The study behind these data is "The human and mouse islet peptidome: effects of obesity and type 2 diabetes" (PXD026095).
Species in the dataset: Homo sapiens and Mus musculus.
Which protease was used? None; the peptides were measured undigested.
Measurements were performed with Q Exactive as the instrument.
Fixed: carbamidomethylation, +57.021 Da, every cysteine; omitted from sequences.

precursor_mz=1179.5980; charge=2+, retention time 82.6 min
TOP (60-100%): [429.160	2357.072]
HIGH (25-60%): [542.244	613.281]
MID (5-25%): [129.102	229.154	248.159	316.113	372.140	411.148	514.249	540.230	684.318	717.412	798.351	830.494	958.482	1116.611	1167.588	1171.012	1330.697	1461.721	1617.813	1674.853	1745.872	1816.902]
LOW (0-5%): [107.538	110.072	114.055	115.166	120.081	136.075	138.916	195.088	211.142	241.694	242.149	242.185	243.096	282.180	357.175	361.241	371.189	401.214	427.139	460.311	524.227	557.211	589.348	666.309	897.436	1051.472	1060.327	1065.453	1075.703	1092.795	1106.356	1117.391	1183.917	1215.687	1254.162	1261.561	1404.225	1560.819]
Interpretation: [+42.0106]-AEEGIAAGGVMDVNTALQEVLKT, probability 99%
Calculated monoisotopic mass: 2357.1784 Da
Precursor error: +1.3 ppm
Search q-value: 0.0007
Source protein: Small ribosomal subunit protein eS12 (RPS12, P25398)
Residues whose order the peaks leave open: N14-A16, K22-T23
Peak identities:
248.159 y2
361.241 y3
460.311 y4
589.348 y5
717.412 y6
830.494 y7
1116.611 y10
1215.687 y11
1330.697 y12
1560.819 y14
1674.853 y16
114.055 b1
243.096 b2
372.140 b3
429.160 b4
542.244 b5
613.281 b6
684.318 b7
798.351 b9
897.436 b10
411.148 b4-H2O
524.227 b5-H2O
666.309 b7-H2O
514.249 a5
242.149 int LQ
242.185 int LK
316.113 int EEG
357.175 int QEV
371.189 int LQE